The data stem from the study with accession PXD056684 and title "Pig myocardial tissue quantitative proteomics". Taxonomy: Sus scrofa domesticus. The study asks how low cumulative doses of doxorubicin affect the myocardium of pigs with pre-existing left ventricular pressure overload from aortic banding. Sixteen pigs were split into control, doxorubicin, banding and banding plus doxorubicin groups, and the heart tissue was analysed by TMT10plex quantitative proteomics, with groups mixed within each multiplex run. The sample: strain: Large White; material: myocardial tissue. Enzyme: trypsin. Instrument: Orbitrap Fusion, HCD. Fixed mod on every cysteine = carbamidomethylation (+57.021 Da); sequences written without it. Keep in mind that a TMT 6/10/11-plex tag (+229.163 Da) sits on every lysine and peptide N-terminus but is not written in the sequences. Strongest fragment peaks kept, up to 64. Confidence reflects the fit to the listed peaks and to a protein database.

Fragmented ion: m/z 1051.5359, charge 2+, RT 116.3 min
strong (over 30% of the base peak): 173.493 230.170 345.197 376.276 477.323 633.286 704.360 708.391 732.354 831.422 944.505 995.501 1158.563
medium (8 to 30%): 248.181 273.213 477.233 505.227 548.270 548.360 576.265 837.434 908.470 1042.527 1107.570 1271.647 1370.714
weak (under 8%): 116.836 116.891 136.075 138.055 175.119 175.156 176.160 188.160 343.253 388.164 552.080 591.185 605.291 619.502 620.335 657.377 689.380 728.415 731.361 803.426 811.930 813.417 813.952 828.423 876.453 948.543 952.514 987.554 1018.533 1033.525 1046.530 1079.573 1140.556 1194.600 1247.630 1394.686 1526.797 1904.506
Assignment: DCAGVVLYSAECATK
Conf.: very high
Modified residues: only the fixed ones
Bond coverage: 14 of 14
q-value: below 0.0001
Neutral mass: 2101.057 Da
Order taken from the database: none
Peaks accounted for: {"whole tag": 230.17, "b5": 732.35, "b6": 831.42, "b4": 633.29, "b7": 944.51, "a5": 704.36, "y1": 376.28, "y7": 995.50, "b1": 345.20, "y4": 708.39, "y2": 477.32, "y8": 1158.56, "y9": 1271.65, "b3": 576.27, "b2": 505.23, "y3": 548.36, "a3": 548.27, "y10": 1370.71, "y5": 837.43, "b8": 1107.57, "y6": 908.47, "a2": 477.23, "prec-H2O 2+": 1042.53, "a6": 803.43, "b9": 1194.60, "y12": 1526.80, "a8": 1079.57, "b6-H2O": 813.42, "internal CAGV": 388.16, "a4": 605.29, "y8-H2O": 1140.56, "b11": 1394.69, "Imm-Y": 136.08, "b10-H2O": 1247.63}